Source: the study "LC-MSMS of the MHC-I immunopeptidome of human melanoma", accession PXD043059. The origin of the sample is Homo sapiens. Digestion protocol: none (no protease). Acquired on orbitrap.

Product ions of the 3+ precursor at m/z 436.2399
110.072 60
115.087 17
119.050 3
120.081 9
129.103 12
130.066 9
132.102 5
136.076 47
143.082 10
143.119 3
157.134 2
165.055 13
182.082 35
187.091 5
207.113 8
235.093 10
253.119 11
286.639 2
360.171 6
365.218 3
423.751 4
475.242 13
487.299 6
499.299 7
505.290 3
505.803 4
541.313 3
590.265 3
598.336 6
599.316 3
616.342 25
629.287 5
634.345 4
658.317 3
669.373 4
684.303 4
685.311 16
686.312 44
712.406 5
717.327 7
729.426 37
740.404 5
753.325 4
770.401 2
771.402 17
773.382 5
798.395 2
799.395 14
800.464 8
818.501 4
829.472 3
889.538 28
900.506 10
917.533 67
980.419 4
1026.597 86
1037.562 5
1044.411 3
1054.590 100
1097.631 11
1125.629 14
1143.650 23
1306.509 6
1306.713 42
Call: SFRSRLVAHAY
Probability: 99%
Modified residues: none | Calculated monoisotopic mass: 1305.6942 Da | Precursor mass error: +2.8 ppm | Backbone bonds with an ion: 6 of 10 | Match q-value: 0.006 | From protein: ATP-binding cassette sub-family D member 1 (ABCD1, P33897) | Protein positions: 161-171 | Residues whose order the peaks leave open: S1-S4, L6-V7
Marked peaks: 1054.590 b9 | 1026.597 a9 | 917.533 b8 | 110.072 immonium H | 136.076 immonium Y | 1306.713 parent | 182.082 y1 | 889.538 a8 | 1125.629 b10 | 253.119 y2 | 1097.631 a10 | 900.506 b8-NH3 | 120.081 immonium F | 207.113 a2 | 1037.562 b9-NH3 | 423.751 b7++ | 634.345 b5 | 829.472 y7